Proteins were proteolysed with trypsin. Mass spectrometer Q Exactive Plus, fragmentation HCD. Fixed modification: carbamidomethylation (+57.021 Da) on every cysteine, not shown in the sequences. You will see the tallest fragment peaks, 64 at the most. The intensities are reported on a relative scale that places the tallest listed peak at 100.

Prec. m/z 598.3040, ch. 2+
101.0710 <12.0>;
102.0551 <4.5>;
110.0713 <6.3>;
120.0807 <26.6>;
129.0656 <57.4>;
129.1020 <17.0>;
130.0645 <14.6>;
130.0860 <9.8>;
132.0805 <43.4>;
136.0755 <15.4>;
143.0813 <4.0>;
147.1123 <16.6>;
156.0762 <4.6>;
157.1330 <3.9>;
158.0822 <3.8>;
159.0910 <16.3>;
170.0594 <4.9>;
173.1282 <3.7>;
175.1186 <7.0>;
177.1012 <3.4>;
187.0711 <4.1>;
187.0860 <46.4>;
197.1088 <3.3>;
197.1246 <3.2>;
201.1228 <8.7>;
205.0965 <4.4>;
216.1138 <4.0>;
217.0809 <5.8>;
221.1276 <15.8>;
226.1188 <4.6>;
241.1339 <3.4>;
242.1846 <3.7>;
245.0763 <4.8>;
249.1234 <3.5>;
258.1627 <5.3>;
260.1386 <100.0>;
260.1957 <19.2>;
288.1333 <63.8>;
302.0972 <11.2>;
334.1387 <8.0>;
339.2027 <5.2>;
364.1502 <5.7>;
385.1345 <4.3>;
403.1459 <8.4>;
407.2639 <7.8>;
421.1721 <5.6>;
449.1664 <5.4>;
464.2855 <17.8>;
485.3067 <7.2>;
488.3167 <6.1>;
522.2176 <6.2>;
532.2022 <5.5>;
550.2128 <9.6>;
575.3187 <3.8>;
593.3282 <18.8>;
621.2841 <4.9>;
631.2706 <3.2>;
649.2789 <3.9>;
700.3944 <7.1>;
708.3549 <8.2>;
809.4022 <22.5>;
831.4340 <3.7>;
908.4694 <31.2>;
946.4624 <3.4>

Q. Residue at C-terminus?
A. Lysine (K).

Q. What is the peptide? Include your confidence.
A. TWVTDEGFLK
Probability correct: 0.99

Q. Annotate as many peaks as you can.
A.
- 102.0551: immonium E
- 120.0807: immonium F
- 129.1020: y1-H2O
- 130.0860: y1-NH3
- 147.1123: y1
- 159.0910: immonium W
- 173.1282: int VT-CO
- 177.1012: int GF-CO
- 187.0711: int EG
- 201.1228: int VT
- 205.0965: int GF
- 217.0809: int TD
- 242.1846: y2-H2O
- 245.0763: int DE
- 260.1386: a2
- 260.1957: y2
- 288.1333: b2
- 302.0972: int DEG
- 334.1387: int EGF
- 403.1459: int TDEG
- 407.2639: y3
- 449.1664: int DEGF
- 464.2855: y4
- 575.3187: y5-H2O
- 593.3282: y5
- 708.3549: y6
- 809.4022: y7
- 908.4694: y8

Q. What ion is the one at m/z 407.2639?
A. What appears at m/z 407.2639 is y3, namely the last 3 residues (FLK), charge 1+.

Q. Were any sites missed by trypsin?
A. Missed sites: 0.

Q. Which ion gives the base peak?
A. Identity of m/z 260.1386: a2 - the first 2 residues (TW), charge 1+, minus CO.